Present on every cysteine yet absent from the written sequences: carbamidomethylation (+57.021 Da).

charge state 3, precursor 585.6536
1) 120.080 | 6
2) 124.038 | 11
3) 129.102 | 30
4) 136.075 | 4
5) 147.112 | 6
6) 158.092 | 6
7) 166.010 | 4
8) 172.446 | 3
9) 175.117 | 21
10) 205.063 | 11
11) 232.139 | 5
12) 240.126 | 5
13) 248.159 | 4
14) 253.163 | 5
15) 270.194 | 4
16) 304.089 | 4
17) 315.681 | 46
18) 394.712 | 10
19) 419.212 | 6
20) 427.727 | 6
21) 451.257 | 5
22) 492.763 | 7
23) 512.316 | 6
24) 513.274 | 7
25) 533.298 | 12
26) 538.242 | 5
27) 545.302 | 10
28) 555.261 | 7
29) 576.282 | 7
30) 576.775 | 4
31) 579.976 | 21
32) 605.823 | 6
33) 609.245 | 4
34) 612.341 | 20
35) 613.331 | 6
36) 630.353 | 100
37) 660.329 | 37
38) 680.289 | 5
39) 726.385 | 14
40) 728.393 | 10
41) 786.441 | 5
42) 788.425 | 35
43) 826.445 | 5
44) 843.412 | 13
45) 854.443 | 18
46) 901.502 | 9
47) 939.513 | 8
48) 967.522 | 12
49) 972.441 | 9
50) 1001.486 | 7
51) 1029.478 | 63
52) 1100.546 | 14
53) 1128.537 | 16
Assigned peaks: 158.092 = y1-NH3; 175.117 = y1; 253.163 = b2-NH3; 270.194 = b2; 394.712 = y6++; 419.212 = b7-NH3++; 427.727 = b7++; 451.257 = y7++; 513.274 = b4; 545.302 = y4; 579.976 = precursor-NH3+++; 605.823 = b10++; 612.341 = b5; 613.331 = y10-NH3++; 660.329 = y5; 726.385 = b6; 788.425 = y6; 826.445 = a7; 854.443 = b7; 901.502 = y7; 967.522 = b8
Matches:
1. LRNEVNQLKDQLER, probability 0.99
Formula: C73H127N25O25; Precursor error: -2.6 ppm; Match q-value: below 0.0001; Protein: RING-type domain-containing protein (C09E7.7, Q9N5Y7); Measured neutral mass: 1753.939 Da; Order not shown by the fragments: L1-R2, N3-E4, Q11-E13

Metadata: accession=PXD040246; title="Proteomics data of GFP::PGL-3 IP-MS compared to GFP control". This sample is of Caenorhabditis elegans origin. Proteins were subjected to digestion with trypsin. Data were collected with HCD fragmentation on Orbitrap Exploris 480.